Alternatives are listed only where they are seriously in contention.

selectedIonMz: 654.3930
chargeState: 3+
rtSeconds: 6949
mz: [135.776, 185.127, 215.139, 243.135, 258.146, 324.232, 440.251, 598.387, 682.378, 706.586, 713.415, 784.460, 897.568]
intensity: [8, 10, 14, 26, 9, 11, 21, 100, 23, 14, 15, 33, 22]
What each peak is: 598.387 (y5) | 713.415 (y6) | 784.460 (y7) | 243.135 (b2) | 682.378 (b6) | 258.146 (y2-NH3) | 215.139 (a2) | 185.127 (LA internal) | 440.251 (LPTQ internal)
First choice: IELPTQLVAVLADPLLQK (good)
PTMs: none; Molecular formula: C91H157N21O26; Theoretical neutral mass: 1960.1609 Da; Mass error: -1.9 ppm; Backbone bonds with an ion: 5 of 17; Organism: Sordaria macrospora

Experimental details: Origin (species): Sordaria macrospora. Digestion was done with trypsin.